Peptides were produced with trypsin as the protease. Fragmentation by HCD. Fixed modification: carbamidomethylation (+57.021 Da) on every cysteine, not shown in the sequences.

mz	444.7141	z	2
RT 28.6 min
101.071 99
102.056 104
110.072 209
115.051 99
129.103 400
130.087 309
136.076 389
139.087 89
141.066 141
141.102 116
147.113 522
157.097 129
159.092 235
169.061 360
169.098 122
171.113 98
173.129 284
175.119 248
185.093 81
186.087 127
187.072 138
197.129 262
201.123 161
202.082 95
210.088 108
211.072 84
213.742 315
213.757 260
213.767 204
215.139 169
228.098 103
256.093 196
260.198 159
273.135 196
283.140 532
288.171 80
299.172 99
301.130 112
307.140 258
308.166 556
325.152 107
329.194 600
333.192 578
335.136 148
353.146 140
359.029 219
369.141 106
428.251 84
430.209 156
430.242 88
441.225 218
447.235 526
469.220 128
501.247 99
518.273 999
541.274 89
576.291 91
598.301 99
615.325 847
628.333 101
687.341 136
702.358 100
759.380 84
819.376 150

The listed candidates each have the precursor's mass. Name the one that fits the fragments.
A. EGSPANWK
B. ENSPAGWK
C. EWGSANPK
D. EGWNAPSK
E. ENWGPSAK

Answer: A

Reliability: 0.99
Marked peaks:
102.056 a1
129.103 y1-H2O
130.087 y1-NH3
141.102 int. PA-CO
147.113 y1
157.097 int. SP-CO
159.092 imm W
169.061 b2-H2O
169.098 int. PA
185.093 int. SP
186.087 int. AN
187.072 b2
256.093 b3-H2O
273.135 int. NW-CO
283.140 int. PAN
301.130 int. NW
308.166 y5(2+)
333.192 y2
353.146 b4-H2O
430.209 y3-NH3
447.235 y3
469.220 int. PANW
501.247 y4-NH3
518.273 y4
598.301 y5-NH3
615.325 y5
702.358 y6
759.380 y7